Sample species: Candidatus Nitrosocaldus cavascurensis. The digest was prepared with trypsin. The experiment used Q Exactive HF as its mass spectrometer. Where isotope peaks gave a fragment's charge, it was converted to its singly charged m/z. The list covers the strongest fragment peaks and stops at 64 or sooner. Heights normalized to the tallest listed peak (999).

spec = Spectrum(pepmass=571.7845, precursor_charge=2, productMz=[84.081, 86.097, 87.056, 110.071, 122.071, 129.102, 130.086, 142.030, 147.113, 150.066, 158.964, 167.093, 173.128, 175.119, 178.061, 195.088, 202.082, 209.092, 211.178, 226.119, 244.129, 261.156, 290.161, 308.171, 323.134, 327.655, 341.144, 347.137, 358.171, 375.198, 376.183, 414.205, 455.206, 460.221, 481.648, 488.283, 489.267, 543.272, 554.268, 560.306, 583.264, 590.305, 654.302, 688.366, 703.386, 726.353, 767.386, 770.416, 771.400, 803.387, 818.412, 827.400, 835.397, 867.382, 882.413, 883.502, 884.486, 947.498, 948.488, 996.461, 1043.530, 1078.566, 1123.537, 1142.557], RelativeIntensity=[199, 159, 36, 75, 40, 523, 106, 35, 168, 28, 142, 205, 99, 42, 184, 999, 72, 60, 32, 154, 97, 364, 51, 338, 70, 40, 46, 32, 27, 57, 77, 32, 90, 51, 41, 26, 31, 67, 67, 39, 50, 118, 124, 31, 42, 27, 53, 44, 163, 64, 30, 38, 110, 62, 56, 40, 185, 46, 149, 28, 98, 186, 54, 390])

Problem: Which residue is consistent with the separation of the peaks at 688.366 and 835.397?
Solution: Gap 147.031: methionine (M) with oxidation, residue mass 147.035.

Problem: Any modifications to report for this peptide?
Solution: Yes, it bears oxidation on M4 and deamidation on N8.

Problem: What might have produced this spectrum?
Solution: GHLM[+15.9949]QALN[+0.9840]NK [99%]

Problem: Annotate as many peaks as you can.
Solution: y1 +K = 147.113, y2 +N = 261.156, y3 +N[+0.9840] = 376.183, y4 +L = 489.267, y5 +A = 560.306, y6 +Q = 688.366, y7 +M[+15.9949] = 835.397, y8 +L = 948.488, y9(2+) +H = 543.272, b2 +GH = 195.088, b3 +L = 308.171, b4 +M[+15.9949] = 455.206, b5 +Q = 583.264, b6 +A = 654.302, b6(2+) = 327.655, b7 +L = 767.386, b8 +N[+0.9840] = 882.413, b9 +N = 996.461, y1-H2O = 129.102, y1-NH3 = 130.086, y2-NH3 = 244.129, y3-H2O = 358.171, y7-CH4SO = 771.400, y8-CH4SO = 884.486, b3-H2O = 290.161, b6-CH4SO = 590.305, b7-CH4SO = 703.386, b8-CH4SO = 818.412, a2 = 167.093, precursor = 1142.557, internal-M[+15.9949]QA = 347.137, internal-LM[+15.9949]QA = 460.221, immonium K-NH3 = 84.081, immonium L/I = 86.097, immonium N = 87.056, immonium H = 110.071